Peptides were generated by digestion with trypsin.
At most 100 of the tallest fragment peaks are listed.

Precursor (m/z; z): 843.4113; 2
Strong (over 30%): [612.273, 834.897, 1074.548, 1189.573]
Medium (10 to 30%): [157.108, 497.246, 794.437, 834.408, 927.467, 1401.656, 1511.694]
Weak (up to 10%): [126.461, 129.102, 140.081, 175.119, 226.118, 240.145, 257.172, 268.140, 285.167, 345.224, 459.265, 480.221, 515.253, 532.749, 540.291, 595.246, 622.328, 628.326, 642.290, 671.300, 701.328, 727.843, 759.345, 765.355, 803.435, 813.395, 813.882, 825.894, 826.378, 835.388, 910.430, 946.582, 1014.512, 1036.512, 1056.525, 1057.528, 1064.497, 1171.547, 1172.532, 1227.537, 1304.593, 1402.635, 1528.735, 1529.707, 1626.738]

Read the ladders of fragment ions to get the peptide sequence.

The precursor, m/z 843.4113 with charge state 2+, has neutral mass 1684.808 Da.

The y series goes from the C-terminus, and its starting value is water plus a proton (19.018):
y1 175.119: +156.101 = R
y3 345.224: +170.105 = possibly A + V, or G + L/I (order not shown)
y4 459.265: +114.041 = N
y5 622.328: +163.063 = Y
y(n) 927.467: +305.139 = unidentified residues
y(n) 1074.548: +147.081 = F
y(n) 1189.573: +115.025 = D
y(n) 1304.593: +115.020 = D
y(n) 1401.656: +97.063 = P
y(n) 1529.707: +128.051 = Q
Spacing between the final y ion and MH+: 156.11 = R

From a start of one proton (1.007), the b ions read from the N-terminal end:
b2 285.167: +284.160 = possibly Q + R (order not shown)
b4 497.246: +212.079 = possibly D + P (order not shown)
b5 612.273: +115.027 = D
b6 759.345: +147.072 = F
b(n) 1064.497: +305.152 = unidentified residues
b(n) 1511.694: +447.197 = unidentified residues
Gap between the last b ion and the whole peptide (MH+, less water): 156.11 = R

From these steps alone: RQPDDF[305.152]YN[170.105]R.

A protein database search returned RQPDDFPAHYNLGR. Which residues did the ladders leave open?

- PAH: calculated 305.149, observed 305.152
- LG: calculated 170.106, observed 170.105
The peptide's calculated mass is 1684.807 Da.

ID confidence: confident, 99%
Assignments: y9 1074.55 | b5 612.27 | precursor-NH3^2 834.90 | y10 1189.57 | b4 497.25 | b13 1511.69 | y12 1401.66 | y8 927.47 | y1-H2O 157.11 | precursor-H2O^2 834.41 | b5-NH3 595.25 | y13 1529.71 | b11^2 671.30 | b6 759.35 | y1 175.12 | b2 285.17 | y7-NH3 813.40 | b2-NH3 268.14 | b9 1064.50 | b12^2 727.84 | b4-NH3 480.22 | b9^2 532.75 | y9-NH3 1057.53 | b10 1227.54 | y5 622.33 | y12^2 701.33 | y10-NH3 1172.53 | int. QP 226.12 | y13^2 765.36 | y3 345.22 | y11 1304.59 | y4 459.27 | a2 257.17